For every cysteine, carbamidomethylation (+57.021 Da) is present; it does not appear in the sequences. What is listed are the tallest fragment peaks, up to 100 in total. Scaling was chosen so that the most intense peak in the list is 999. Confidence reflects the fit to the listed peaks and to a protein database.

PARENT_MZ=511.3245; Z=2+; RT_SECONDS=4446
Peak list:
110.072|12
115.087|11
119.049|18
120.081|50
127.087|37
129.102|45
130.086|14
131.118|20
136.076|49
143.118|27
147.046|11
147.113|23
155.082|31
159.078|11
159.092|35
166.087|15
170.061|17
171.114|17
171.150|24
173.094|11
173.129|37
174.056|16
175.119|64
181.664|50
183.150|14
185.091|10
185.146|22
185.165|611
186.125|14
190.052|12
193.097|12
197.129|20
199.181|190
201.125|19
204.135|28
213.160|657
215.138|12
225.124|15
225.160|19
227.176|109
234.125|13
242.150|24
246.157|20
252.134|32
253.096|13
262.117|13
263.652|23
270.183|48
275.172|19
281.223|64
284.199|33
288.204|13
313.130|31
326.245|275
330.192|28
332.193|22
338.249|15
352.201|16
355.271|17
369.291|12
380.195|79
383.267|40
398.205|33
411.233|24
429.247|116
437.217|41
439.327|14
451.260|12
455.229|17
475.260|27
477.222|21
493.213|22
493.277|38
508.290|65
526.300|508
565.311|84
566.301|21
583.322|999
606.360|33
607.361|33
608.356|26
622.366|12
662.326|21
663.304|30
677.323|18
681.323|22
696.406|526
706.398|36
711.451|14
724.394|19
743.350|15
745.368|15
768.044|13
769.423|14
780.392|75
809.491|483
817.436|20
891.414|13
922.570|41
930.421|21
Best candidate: VLLLGPPGAGK
Reliability: firm
Mods: none; Elemental formula: C48H84N12O12; Calculated monoisotopic mass: 1020.6332 Da; Matched intensity: 73%; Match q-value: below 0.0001; Observed mass: 1020.634 Da; Residues whose order the peaks leave open: none
Peak labels: 147.11: y_1+ | 204.14: y_2+ | 275.17: y_3+ | 332.19: y_4+ | 429.25: y_5+ | 526.30: y_6+ | 263.65: y_6++ | 583.32: y_7+ | 696.41: y_8+ | 809.49: y_9+ | 922.57: y_10+ | 213.16: b_2+ | 326.25: b_3+ | 439.33: b_4+ | 129.10: y_1-H2O+ | 130.09: y_1-NH3+ | 186.13: y_2-H2O+ | 185.17: a_2+ | 127.09: int. GP-CO | 143.12: int. LG-CO | 155.08: int. GP | 171.11: int. LG | 199.18: int. LL-CO | 227.18: int. LL | 252.13: int. GPP | 284.20: int. LLG | 380.20: int. PPGAG

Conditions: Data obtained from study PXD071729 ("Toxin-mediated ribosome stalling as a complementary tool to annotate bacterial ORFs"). Sample organism: Mycobacterium tuberculosis H37Rv. Proteins were cut into peptides with trypsin. Measurements were performed with Orbitrap Eclipse as the instrument.